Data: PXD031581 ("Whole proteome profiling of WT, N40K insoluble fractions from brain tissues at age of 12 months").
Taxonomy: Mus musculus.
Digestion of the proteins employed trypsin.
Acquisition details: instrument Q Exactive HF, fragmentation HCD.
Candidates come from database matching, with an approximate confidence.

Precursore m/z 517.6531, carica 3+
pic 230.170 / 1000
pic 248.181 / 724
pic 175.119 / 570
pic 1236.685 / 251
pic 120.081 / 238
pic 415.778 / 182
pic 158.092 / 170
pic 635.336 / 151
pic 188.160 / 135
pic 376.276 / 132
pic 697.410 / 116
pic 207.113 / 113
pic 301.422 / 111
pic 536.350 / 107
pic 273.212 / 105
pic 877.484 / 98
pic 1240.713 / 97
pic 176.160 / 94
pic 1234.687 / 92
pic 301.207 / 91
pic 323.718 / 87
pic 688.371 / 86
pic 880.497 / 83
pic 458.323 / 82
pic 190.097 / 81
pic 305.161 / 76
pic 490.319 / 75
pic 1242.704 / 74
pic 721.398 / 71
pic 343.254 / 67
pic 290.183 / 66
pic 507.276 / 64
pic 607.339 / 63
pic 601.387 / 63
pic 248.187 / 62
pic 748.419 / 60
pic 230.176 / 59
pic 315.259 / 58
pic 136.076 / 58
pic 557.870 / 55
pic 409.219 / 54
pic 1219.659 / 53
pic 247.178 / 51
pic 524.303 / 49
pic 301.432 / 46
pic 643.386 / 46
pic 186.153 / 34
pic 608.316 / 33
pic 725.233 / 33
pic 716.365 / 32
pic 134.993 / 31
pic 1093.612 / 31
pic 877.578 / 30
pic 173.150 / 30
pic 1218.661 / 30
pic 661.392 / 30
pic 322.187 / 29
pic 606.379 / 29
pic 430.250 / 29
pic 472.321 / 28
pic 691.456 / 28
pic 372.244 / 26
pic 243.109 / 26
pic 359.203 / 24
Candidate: [TMT6plex]-AATK[TMT6plex]IQASFR
Confidence: 0.99
Mods: a TMT 6/10/11-plex tag on the N-terminus and a TMT 6/10/11-plex tag on K4
Calculated mass: 1549.9346 Da
Cleavages seen: 8 of 9
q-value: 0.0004
Source protein: Neuromodulin (Gap43, P06837)
Fragment matches: {"175.119": "y1", "322.187": "y2", "409.219": "y3", "608.316": "y5", "721.398": "y6", "301.207": "b1", "372.244": "b2", "415.778": "b4²⁺", "472.321": "b5²⁺", "536.350": "b6²⁺", "158.092": "y1-NH3", "305.161": "y2-NH3", "606.379": "b8-H2O²⁺", "273.212": "a1", "120.081": "Imm-F", "230.170": "cleaved tag"}